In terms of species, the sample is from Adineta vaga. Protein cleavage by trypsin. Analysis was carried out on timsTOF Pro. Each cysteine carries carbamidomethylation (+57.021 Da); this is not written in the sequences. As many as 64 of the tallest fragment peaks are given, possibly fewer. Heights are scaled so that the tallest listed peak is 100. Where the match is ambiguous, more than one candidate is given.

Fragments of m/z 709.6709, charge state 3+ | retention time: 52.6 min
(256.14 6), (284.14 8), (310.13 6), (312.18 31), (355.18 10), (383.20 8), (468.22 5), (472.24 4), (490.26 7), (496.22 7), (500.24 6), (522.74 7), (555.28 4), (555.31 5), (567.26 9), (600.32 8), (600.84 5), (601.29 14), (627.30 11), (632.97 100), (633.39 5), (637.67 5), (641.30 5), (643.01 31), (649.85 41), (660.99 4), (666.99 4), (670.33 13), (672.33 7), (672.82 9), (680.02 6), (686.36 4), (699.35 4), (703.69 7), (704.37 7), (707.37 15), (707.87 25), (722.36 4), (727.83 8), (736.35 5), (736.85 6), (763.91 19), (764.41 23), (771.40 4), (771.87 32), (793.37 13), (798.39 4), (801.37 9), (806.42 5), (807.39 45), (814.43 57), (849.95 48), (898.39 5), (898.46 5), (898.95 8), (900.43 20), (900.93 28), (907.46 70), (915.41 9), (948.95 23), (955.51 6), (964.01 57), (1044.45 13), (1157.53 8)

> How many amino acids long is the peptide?
It contains 18 residues.

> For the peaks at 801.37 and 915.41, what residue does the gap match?
That is a gap of 114.04, so it matches asparagine (N) (residue mass 114.04).

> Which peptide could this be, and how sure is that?
ETPWAAESVIQNMDKDHR (99%)

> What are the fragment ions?
y2 +HR (312.18); y4 +KD (555.31); y5 +D (670.33); y6 +M (801.37); y7 +N (915.41); y12^2 (736.35); y13^2 +A (771.87); y14^2 +A (807.39); y15^2 +W (900.43); y16^2 +P (948.95); y16^3 (632.97); y7-NH3 (898.39); y12-NH3^2 (727.83); y14-H2O^2 (798.39); b4-H2O (496.22); b5-H2O (567.26); PWA internal (355.18); y12^2 M+1 (736.85); y15^2 M+1 (900.93)